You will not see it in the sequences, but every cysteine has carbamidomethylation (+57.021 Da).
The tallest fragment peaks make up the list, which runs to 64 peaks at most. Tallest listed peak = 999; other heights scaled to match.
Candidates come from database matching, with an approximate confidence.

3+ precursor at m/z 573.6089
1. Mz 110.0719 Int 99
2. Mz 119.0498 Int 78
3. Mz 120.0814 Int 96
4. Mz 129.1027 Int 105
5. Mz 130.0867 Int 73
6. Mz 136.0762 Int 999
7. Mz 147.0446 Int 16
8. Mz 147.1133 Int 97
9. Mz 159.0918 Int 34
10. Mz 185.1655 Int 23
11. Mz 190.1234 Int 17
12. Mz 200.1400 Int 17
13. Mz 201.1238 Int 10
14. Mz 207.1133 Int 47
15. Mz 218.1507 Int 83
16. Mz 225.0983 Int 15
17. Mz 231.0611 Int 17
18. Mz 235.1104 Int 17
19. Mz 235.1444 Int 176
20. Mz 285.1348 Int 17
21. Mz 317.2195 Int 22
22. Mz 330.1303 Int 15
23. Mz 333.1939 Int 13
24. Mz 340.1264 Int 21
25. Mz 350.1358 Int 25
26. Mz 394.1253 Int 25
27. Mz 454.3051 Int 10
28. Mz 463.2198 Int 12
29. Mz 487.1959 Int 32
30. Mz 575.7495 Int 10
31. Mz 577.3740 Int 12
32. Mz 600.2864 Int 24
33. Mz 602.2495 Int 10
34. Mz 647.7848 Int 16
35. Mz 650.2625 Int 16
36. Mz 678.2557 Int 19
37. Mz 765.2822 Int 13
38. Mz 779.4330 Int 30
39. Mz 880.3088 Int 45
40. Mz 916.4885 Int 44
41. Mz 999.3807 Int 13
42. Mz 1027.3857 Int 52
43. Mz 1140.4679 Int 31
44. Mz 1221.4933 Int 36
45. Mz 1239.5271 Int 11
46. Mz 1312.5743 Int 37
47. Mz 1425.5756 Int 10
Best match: YVDDYFHSDFLVAK
Reliability: 0.90
Calculated monoisotopic mass: 1717.7988 Da
Precursor mass error: +3.5 ppm
Matched intensity: 77%
Backbone bonds with an ion: 6 of 13
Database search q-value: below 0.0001
Measured neutral mass: 1717.805 Da
Matched peaks: 110.0719: imm H, 120.0814: imm F, 129.1027: y1-H2O, 130.0867: y1-NH3, 136.0762: imm Y, 147.1133: y1, 200.1400: y2-H2O, 201.1238: y2-NH3, 218.1507: y2, 225.0983: HS internal, 231.0611: DD internal, 235.1444: a2, 285.1348: FH internal, 317.2195: y3, 330.1303: VDD internal, 340.1264: HSD internal, 350.1358: SDF internal, 394.1253: DDY internal, 463.2198: SDFL internal, 487.1959: FHSD internal, 577.3740: y5, 779.4330: y7, 916.4885: y8

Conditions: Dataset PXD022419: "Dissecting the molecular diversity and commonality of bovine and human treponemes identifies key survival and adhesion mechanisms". Conditions of this sample: material: cell pellet. The peptides result from digestion with trypsin. MS/MS acquired on Q Exactive.